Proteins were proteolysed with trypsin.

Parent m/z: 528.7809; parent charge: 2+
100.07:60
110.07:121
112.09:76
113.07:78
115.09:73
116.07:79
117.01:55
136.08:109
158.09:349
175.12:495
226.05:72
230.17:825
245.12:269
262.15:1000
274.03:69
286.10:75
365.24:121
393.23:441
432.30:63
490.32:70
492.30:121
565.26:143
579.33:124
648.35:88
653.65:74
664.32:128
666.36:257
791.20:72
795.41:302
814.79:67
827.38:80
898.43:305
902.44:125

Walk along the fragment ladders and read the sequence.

With m/z 528.7809 and charge 2+, the precursor has a neutral mass of 1055.547 Da.

y series | from C-terminus | start H2O + H+ (19.018):
y1 175.12: +156.10 = R
y2 262.15: +87.03 = S
y? 565.26: +303.11 = an open gap
y? 664.32: +99.06 = V
Last y ion to MH+: 392.23 = Y with the terminal +229.16

Take a proton (1.007) as the start and read the b series from the N-terminus:
b1 393.23: +392.22 = Y with the terminal +229.16
b2 492.30: +99.07 = V
b3 579.33: +87.03 = S
b4 666.36: +87.03 = S
b5 795.41: +129.05 = E
Taking water and the last b ion from MH+ leaves 243.13 = a gap consistent with R + S

The spectrum is assigned to (tmt)-YVSSESR, calculated mass 1055.545 Da.

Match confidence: confident, 99%
Fragment ions:
Imm-R-NH3: 112.09
Imm-Y: 136.08
y1-NH3: 158.09
y1: 175.12
whole tag: 230.17
y2-NH3: 245.12
y2: 262.15
a1: 365.24
b1: 393.23
b2: 492.30
y5: 565.26
b3: 579.33
b4-H2O: 648.35
y6: 664.32
b4: 666.36
b5: 795.41